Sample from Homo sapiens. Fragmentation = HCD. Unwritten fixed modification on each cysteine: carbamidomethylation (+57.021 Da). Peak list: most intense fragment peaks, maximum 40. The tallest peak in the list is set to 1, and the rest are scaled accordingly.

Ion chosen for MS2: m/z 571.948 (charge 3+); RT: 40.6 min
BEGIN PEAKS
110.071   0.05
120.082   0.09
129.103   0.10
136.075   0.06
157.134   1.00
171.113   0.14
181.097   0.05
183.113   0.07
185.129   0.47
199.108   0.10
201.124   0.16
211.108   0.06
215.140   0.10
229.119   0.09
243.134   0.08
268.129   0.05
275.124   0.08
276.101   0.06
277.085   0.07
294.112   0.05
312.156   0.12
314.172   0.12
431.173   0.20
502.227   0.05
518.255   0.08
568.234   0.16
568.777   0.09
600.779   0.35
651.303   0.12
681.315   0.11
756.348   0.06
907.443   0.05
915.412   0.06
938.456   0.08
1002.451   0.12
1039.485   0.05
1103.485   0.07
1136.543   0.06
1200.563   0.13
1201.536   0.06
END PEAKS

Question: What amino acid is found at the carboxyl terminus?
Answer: It is methionine (M).

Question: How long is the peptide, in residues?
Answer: It contains 15 residues.

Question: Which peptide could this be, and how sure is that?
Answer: ALEVTPTSSFLHHQM[Oxidation], very high, 99%

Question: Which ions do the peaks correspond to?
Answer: 110.071 immonium H; 120.082 immonium F; 157.134 a(2); 171.113 int TP-CO; 181.097 int TP-H2O; 183.113 int VT-H2O; 185.129 b(2); 199.108 int TP; 201.124 int VT; 211.108 int EV-H2O; 215.140 int LE-CO; 229.119 int EV; 243.134 int LE; 275.124 int HH; 276.101 y(2)-H2O; 277.085 y(2)-NH3; 294.112 y(2); 314.172 b(3); 431.173 y(3); 568.234 y(4); 568.777 y(10)-CH4SO++; 600.779 y(10)++; 651.303 y(11)++; 681.315 y(5); 756.348 y(13)-H2O++; 915.412 y(7); 938.456 y(8)-CH4SO; 1002.451 y(8); 1103.485 y(9); 1200.563 y(10)